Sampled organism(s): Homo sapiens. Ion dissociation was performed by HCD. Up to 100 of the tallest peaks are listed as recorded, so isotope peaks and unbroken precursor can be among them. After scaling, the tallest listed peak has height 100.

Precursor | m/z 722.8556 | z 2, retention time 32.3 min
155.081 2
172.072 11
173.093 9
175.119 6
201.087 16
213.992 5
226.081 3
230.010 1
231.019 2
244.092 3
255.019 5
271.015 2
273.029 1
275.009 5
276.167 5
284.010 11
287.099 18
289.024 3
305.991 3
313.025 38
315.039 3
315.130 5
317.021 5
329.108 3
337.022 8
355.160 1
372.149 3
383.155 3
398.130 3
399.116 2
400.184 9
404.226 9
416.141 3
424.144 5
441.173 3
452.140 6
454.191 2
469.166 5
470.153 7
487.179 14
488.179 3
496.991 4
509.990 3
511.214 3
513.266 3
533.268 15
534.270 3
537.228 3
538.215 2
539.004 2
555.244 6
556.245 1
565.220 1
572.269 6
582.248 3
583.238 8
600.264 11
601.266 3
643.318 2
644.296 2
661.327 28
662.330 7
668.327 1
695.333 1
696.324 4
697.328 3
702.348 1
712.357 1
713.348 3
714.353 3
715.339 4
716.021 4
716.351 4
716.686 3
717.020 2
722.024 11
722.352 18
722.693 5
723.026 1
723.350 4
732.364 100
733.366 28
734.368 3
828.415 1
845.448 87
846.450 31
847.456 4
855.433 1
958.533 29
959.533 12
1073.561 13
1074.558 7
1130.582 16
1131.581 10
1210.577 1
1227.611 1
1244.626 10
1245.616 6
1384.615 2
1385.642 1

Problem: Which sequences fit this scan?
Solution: AENGDIIAQEQTR [99%]

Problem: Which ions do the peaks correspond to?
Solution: NG internal = 172.072, a2 = 173.093, y1 = 175.119, b2 = 201.087, EN-H2O internal = 226.081, EN internal = 244.092, y2 = 276.167, NGD internal = 287.099, b3 = 315.130, b4 = 372.149, NGDI internal = 400.184, y3 = 404.226, ENGD internal = 416.141, b5-H2O = 469.166, b5-NH3 = 470.153, b5 = 487.179, b5 M+1 = 488.179, y4 = 533.268, y4 M+1 = 534.270, a6 = 572.269, b6-H2O = 582.248, b6-NH3 = 583.238, b6 = 600.264, b6 M+1 = 601.266, y5-H2O = 643.318, y5-NH3 = 644.296, y5 = 661.327, y5 M+1 = 662.330, b7-H2O = 695.333, b7-NH3 = 696.324, b7-NH3 M+1 = 697.328, b7 = 713.348, b7 M+1 = 714.353, y6-NH3 = 715.339, y6 = 732.364, y6 M+1 = 733.366, y6 M+2 = 734.368, y7-NH3 = 828.415, y7 = 845.448, y7 M+1 = 846.450, y7 M+2 = 847.456, y8 = 958.533, y8 M+1 = 959.533, y9 = 1073.561, y9 M+1 = 1074.558, y10 = 1130.582, y10 M+1 = 1131.581, y11 = 1244.626

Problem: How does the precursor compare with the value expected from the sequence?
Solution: Calculated m/z 722.8550 implies an error of +0.9 ppm.

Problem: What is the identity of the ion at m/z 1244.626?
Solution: Peak m/z 1244.626 -> y11: the last 11 residues (NGDIIAQEQTR), charge 1+.